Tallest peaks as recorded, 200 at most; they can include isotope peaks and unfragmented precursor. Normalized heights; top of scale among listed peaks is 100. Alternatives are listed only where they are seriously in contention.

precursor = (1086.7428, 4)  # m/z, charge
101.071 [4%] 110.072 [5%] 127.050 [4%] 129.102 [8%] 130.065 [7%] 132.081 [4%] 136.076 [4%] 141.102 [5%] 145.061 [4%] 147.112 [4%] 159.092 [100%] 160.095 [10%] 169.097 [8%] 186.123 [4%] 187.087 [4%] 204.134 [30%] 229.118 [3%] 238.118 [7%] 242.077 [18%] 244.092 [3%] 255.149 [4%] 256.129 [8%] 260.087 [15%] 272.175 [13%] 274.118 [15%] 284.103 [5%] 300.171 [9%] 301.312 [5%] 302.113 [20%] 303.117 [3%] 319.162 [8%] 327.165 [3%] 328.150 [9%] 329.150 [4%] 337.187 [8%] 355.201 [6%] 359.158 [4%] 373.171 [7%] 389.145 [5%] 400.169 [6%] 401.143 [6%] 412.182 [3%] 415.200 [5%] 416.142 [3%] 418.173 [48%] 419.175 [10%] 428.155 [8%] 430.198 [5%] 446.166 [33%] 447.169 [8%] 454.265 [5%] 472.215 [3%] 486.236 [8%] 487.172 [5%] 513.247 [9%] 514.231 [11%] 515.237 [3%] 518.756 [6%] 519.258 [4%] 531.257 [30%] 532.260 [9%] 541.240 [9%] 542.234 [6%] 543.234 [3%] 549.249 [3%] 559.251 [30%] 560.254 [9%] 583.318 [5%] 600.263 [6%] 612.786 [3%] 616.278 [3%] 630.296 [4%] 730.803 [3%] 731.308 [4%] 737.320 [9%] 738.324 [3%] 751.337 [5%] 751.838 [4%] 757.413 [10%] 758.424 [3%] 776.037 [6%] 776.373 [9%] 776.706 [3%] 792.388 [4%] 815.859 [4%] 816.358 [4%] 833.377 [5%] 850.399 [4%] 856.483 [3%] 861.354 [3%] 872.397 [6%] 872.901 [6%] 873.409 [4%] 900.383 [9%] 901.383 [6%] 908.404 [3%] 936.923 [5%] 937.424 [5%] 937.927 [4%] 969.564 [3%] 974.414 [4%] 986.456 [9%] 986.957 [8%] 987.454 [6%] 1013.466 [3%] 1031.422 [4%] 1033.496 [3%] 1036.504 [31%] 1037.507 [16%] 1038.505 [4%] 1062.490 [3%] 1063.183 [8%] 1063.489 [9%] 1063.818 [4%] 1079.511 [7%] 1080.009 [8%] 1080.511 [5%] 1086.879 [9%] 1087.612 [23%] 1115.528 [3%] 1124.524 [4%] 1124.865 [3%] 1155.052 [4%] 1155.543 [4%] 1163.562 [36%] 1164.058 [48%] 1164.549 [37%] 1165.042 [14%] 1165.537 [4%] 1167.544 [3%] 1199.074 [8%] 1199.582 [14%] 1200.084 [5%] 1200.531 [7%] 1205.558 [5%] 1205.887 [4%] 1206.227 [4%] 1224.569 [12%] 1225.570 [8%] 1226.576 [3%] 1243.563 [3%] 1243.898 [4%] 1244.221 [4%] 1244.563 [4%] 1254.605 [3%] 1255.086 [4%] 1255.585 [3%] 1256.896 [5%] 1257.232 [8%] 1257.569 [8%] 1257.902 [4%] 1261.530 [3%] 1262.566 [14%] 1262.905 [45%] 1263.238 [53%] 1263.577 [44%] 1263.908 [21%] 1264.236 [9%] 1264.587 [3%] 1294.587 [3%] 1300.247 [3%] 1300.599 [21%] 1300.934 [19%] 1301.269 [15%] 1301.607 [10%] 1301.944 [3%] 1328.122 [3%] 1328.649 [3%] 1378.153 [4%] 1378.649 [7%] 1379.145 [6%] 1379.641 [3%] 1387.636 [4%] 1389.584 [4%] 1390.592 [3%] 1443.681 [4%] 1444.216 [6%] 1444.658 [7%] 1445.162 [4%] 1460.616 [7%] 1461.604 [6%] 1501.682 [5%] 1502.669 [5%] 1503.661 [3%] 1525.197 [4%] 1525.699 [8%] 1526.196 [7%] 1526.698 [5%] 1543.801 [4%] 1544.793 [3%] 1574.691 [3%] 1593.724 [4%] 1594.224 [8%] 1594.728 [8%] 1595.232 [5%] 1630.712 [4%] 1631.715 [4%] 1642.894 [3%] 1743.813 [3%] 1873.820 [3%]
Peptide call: GSDWLGDQDAIHYMTEQAPASVVELENYGMPFSRTEDGK (confidence 99%)
Mods: none; Chemical formula: C188H279N49O66S2; Calculated monoisotopic mass: 4342.9423 Da; Intensity explained: 66%; Bonds covered: 27 of 38; Protein match: Succinate dehydrogenase [ubiquinone] flavoprotein subunit, mitochondrial (Sdha, Q8K2B3); Measured neutral mass: 4342.942 Da; Order not fixed by the main ion series: G1-S2, Q8-I11, T15-Q17, P19-A20, S21-V22, P31-F32, S33-R34, T35-E36
What each peak is: 101.071 [immonium Q]; 110.072 [immonium H]; 127.050 [b2-H2O]; 129.102 [y1-H2O]; 136.076 [immonium Y]; 141.102 [internal-AP-CO]; 145.061 [b2]; 147.112 [y1]; 159.092 [immonium W]; 160.095 [immonium W 13C]; 169.097 [internal-AP]; 186.123 [y2-H2O]; 204.134 [y2]; 229.118 [internal-VE]; 238.118 [internal-PAS-H2O]; 242.077 [b3-H2O]; 244.092 [internal-DQ]; 256.129 [internal-PAS]; 260.087 [b3]; 272.175 [internal-WL-CO]; 274.118 [internal-DW-CO]; 300.171 [internal-WL]; 302.113 [internal-DW]; 303.117 [internal-DW 13C]; 319.162 [y3]; 327.165 [internal-APAS]; 359.158 [internal-TEQ]; 389.145 [internal-SDW]; 415.200 [internal-DWL]; 416.142 [internal-GDQD]; 418.173 [a4]; 419.175 [a4 13C]; 428.155 [b4-H2O]; 430.198 [y4-H2O]; 446.166 [b4]; 447.169 [b4 13C]; 454.265 [internal-PASVV]; 518.756 [y9^2+]; 519.258 [y9^2+ 13C]; 531.257 [a5]; 532.260 [a5 13C]; 541.240 [b5-H2O]; 549.249 [y5]; 559.251 [b5]; 560.254 [b5 13C]; 612.786 [y11^2+]; 616.278 [b6]; 731.308 [b7]; 751.337 [y13^2+]; 751.838 [y13^2+ 13C]; 776.037 [y21^3+]; 776.373 [y21^3+ 13C]; 776.706 [y21^3+ 13C2]; 792.388 [y7]; 815.859 [y14^2+]; 816.358 [y14^2+ 13C]; 872.397 [y15^2+]; 872.901 [y15^2+ 13C]; 873.409 [y15^2+ 13C2]; 936.923 [y16^2+]; 937.424 [y16^2+ 13C]; 937.927 [y16^2+ 13C2]; 974.414 [b17^2+]; 986.456 [y17^2+]; 986.957 [y17^2+ 13C]; 987.454 [y17^2+ 13C2]; 1036.504 [y9]; 1037.507 [y9 13C]; 1038.505 [y9 13C2]; 1079.511 [y19^2+]; 1080.009 [y19^2+ 13C]; 1080.511 [y19^2+ 13C2]; 1155.052 [y21-NH3^2+]; 1155.543 [y21-NH3^2+ 13C]; 1163.562 [y21^2+]; 1164.058 [y21^2+ 13C]; 1167.544 [y10]; 1199.074 [y22^2+]; 1199.582 [y22^2+ 13C]; 1200.084 [y22^2+ 13C2]; 1224.569 [y11]; 1225.570 [y11 13C]; 1226.576 [y11 13C2]; 1243.563 [y33^3+]; 1243.898 [y33^3+ 13C]; 1254.605 [y23-NH3^2+]; 1262.566 [y34^3+]; 1262.905 [y34^3+ 13C]; 1263.238 [y34^3+ 13C2]; 1263.577 [y34^3+ 13C3]; 1378.153 [y25^2+]; 1378.649 [y25^2+ 13C]; 1379.145 [y25^2+ 13C2]; 1379.641 [y25^2+ 13C3]; 1387.636 [y12]; 1443.681 [y26^2+]; 1501.682 [y13]; 1525.197 [y27^2+]; 1525.699 [y27^2+ 13C]; 1526.196 [y27^2+ 13C2]; 1526.698 [y27^2+ 13C3]; 1593.724 [y28^2+]; 1594.224 [y28^2+ 13C]; 1594.728 [y28^2+ 13C2]; 1595.232 [y28^2+ 13C3]; 1630.712 [y14]; 1631.715 [y14 13C]; 1743.813 [y15]

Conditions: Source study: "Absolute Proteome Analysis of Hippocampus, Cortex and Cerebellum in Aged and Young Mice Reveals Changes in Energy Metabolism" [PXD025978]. This one is from Mus musculus. Proteolysis was carried out with trypsin. Run on Q Exactive HF, fragmented with HCD.